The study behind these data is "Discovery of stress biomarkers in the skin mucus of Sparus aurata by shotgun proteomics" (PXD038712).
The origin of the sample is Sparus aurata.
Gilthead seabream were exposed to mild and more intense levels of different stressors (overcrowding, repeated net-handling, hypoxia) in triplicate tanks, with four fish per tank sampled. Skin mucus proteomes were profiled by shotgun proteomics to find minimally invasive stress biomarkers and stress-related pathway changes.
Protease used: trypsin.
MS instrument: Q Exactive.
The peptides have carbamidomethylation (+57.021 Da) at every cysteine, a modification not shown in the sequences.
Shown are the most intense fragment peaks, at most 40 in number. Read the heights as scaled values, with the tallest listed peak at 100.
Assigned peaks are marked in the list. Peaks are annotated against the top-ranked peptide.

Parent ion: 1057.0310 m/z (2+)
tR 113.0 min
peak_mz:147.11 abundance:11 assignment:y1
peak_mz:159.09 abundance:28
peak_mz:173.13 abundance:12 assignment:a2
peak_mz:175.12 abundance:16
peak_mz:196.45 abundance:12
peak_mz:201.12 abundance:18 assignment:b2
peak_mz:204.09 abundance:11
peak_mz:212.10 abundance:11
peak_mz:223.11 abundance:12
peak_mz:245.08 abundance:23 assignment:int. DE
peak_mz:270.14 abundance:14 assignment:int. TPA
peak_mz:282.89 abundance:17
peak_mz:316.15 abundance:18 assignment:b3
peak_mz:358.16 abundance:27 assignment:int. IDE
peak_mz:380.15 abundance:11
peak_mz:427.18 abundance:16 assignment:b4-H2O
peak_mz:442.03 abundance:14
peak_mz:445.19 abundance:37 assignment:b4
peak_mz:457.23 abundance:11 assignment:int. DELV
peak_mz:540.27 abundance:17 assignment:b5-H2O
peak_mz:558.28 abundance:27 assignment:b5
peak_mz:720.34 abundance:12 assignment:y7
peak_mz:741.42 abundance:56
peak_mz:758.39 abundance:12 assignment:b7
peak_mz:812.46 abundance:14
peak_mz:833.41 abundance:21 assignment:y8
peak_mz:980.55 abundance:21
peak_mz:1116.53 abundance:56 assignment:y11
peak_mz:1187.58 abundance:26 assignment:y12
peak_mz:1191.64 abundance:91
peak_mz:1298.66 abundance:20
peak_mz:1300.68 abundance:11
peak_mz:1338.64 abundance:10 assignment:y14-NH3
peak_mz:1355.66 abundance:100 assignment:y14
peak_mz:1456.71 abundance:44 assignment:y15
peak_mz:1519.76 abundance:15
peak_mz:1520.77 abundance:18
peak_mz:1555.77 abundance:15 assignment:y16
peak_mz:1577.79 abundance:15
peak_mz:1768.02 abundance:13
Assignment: SIDELVTPAAPADLGEAGQMK (99%)
Modifications: none; Calculated mass: 2112.0409 Da; Share of listed intensity explained: 56%; Taxon: Sparus aurata; Measured neutral mass: 2112.047 Da